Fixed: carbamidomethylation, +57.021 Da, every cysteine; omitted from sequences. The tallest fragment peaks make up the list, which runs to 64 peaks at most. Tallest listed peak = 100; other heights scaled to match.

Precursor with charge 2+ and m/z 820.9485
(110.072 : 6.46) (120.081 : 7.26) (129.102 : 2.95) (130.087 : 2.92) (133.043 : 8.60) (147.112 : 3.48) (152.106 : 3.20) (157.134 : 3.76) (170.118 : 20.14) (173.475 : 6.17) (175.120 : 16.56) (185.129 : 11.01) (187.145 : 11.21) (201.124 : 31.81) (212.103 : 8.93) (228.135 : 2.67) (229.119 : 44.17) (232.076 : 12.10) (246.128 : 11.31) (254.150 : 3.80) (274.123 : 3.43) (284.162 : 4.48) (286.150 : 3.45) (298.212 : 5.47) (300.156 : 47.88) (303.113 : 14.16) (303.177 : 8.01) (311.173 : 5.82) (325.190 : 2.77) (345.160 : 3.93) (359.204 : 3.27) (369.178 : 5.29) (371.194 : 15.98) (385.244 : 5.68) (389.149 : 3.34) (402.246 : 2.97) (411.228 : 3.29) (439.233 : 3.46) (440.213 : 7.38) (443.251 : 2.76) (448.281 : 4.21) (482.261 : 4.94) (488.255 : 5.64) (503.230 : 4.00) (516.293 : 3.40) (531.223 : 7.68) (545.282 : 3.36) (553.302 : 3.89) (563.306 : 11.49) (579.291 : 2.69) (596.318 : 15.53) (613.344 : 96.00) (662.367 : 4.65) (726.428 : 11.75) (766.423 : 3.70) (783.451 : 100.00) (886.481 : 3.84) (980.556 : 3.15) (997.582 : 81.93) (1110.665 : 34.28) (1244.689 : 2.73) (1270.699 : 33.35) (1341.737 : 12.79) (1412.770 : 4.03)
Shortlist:
1. DLAACIK(hib)GLPNVQR - highly likely
Formula: C70H121N21O22S | Calculated mass: 1639.8716 Da | Precursor error: +6.6 ppm | Bonds covered: 12 of 13 | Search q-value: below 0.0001 | Source protein: Isocitrate dehydrogenase [NADP] cytoplasmic (Idh1, O88844) | Position in protein: 375-388 | Observed mass: 1639.882 Da
Ions assigned: 133.043 [immonium C(cam)]; 157.134 [LA-CO internal]; 175.120 [y1]; 185.129 [LA internal]; 201.124 [a2]; 212.103 [PN internal]; 228.135 [VQ internal]; 229.119 [b2]; 232.076 [AC internal]; 246.128 [CI-CO internal]; 274.123 [CI internal]; 286.150 [y2-NH3]; 300.156 [b3]; 303.113 [AAC internal]; 303.177 [y2]; 311.173 [PNV internal]; 325.190 [LPN internal]; 345.160 [ACI internal]; 371.194 [b4]; 385.244 [IK(hib)G internal]; 402.246 [y3]; 439.233 [PNVQ internal]; 488.255 [CIK(hib) internal]; 503.230 [a5]; 516.293 [y4]; 531.223 [b5]; 563.306 [b10^2+]; 596.318 [y5-NH3]; 613.344 [y5]; 726.428 [y6]; 766.423 [y7-NH3]; 783.451 [y7]; 980.556 [y8-NH3]; 997.582 [y8]; 1110.665 [y9]; 1270.699 [y10]; 1341.737 [y11]; 1412.770 [y12]

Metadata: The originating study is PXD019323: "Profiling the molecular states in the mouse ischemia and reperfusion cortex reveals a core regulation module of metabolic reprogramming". Material from Mus musculus was analysed. Proteins were subjected to digestion with trypsin. Setup: Q Exactive Plus, HCD.